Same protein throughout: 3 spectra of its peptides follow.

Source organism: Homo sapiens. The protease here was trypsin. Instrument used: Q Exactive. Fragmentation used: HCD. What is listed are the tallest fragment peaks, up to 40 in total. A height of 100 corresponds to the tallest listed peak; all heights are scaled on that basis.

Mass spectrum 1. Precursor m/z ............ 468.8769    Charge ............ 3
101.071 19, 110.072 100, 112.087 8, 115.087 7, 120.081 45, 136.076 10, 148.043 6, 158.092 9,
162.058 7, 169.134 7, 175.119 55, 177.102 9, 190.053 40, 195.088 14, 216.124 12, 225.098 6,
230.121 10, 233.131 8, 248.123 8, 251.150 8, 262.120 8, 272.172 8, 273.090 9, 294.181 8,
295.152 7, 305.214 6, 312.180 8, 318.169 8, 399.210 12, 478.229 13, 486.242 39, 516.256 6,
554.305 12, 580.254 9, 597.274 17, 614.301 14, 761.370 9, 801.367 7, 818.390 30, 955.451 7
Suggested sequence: [+42.0106]-M[+15.9949]M[+15.9949]IHGFQSSHR (99%)
Identified fragments: 101.071 is immonium Q, 110.072 is immonium H, 112.087 is immonium R-NH3, 120.081 is immonium F, 158.092 is y(1)-NH3, 162.058 is a(1), 175.119 is y(1), 190.053 is b(1), 195.088 is internal HG, 225.098 is internal SH, 251.150 is internal IH, 273.090 is b(2)-CH4SO, 295.152 is y(2)-NH3, 312.180 is y(2), 399.210 is y(3), 478.229 is y(8)^2, 486.242 is y(4), 580.254 is b(5)-CH4SO, 597.274 is y(5)-NH3, 614.301 is y(5), 761.370 is y(6), 801.367 is y(7)-NH3, 818.390 is y(7), 955.451 is y(8)

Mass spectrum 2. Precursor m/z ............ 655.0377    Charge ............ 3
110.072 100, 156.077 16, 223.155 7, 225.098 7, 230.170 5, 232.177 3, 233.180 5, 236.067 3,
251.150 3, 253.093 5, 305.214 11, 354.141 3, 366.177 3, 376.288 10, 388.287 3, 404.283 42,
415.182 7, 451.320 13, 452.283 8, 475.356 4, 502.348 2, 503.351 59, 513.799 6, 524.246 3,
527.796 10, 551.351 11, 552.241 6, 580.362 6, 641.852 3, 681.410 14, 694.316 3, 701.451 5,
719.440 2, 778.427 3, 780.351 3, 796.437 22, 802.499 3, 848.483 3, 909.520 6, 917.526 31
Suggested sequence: [+304.2071]-VVPTTDHIDTEK[+304.2071] (99%)
Identified fragments: 110.072 is immonium H, 223.155 is internal HI-CO, 225.098 is internal DH-CO, 251.150 is internal HI, 253.093 is internal DH, 305.214 is whole tag, 354.141 is internal TDH, 366.177 is internal DHI, 376.288 is a(1), 404.283 is b(1), 415.182 is internal PTTD, 451.320 is y(1), 475.356 is a(2), 503.351 is b(2), 527.796 is b(7)^2, 552.241 is internal PTTDH, 580.362 is y(2), 641.852 is b(9)^2, 681.410 is y(3), 701.451 is b(4), 778.427 is y(4)-H2O, 796.437 is y(4), 802.499 is b(5), 909.520 is y(5), 917.526 is b(6)

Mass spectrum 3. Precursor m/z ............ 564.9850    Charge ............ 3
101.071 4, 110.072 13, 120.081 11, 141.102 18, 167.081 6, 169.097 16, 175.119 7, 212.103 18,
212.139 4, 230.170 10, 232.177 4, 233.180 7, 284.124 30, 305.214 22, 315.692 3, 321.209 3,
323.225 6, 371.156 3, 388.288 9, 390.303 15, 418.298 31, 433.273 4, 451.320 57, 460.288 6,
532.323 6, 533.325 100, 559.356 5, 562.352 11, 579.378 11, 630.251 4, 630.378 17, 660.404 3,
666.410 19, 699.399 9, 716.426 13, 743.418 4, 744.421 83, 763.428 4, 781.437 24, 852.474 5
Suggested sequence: [+304.2071]-IDPNPADSQK[+304.2071] (99%)
Identified fragments: 101.071 is immonium Q, 141.102 is internal PA-CO, 169.097 is internal PA, 212.103 is internal PN, 284.124 is internal PAD, 305.214 is whole tag, 371.156 is internal PADS, 390.303 is a(1), 418.298 is b(1), 451.320 is y(1), 533.325 is b(2), 562.352 is y(2)-NH3, 579.378 is y(2), 630.378 is b(3), 666.410 is y(3), 716.426 is a(4), 744.421 is b(4), 763.428 is y(4)-H2O, 781.437 is y(4), 852.474 is y(5)

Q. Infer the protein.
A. TIP41-like protein (TIPRL, O75663).

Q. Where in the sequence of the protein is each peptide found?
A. MMIHGFQSSHR (1-11), VVPTTDHIDTEK (129-140), IDPNPADSQK (258-267).

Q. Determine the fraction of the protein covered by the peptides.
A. Coverage: 33 of 272 residues, 12%.